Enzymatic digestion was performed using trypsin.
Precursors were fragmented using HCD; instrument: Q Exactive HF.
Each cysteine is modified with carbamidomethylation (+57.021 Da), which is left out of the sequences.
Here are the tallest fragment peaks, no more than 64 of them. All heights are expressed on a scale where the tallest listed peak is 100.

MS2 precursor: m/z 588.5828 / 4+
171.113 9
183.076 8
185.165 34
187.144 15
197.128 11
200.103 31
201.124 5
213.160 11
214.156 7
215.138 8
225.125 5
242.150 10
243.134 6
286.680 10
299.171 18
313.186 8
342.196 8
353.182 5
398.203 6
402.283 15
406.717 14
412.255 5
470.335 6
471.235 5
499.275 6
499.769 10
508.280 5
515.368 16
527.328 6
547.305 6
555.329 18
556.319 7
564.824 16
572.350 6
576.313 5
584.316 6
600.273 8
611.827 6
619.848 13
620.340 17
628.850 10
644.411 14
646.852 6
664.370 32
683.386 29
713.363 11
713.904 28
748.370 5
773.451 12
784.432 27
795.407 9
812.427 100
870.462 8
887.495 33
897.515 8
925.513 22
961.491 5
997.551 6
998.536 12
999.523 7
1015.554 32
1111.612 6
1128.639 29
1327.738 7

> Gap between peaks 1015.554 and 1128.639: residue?
They sit 113.085 apart, and that matches leucine or isoleucine (L/I) (residue mass 113.084).

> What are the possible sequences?
VIRGEQEIVAQLQNEEIRVK
How sure: very strong, 99%

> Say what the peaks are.
- internal VA, 171.11
- a2, 185.17
- internal AQ, 200.10
- b2, 213.16
- internal QL-CO, 214.16
- internal EI-CO, 215.14
- internal EI-H2O, 225.13
- internal QL, 242.15
- internal EI, 243.13
- internal VAQ, 299.17
- internal AQL, 313.19
- b6^2, 342.20
- b7-NH3^2, 398.20
- y3, 402.28
- b7^2, 406.72
- internal IVAQ, 412.26
- internal RGEQ, 471.24
- y8-H2O^2, 499.28
- y8-NH3^2, 499.77
- y8^2, 508.28
- y4, 515.37
- a5, 527.33
- b5, 555.33
- y9^2, 564.82
- y10-H2O^2, 619.85
- y10-NH3^2, 620.34
- y10^2, 628.85
- y5, 644.41
- y11^2, 664.37
- b6, 683.39
- y12^2, 713.90
- y6, 773.45
- a7, 784.43
- b7-NH3, 795.41
- b7, 812.43
- y7-NH3, 870.46
- y7, 887.50
- a8, 897.52
- b8, 925.51
- y8-H2O, 997.55
- y8-NH3, 998.54
- y8, 1015.55
- y9-NH3, 1111.61
- y9, 1128.64
- y11, 1327.74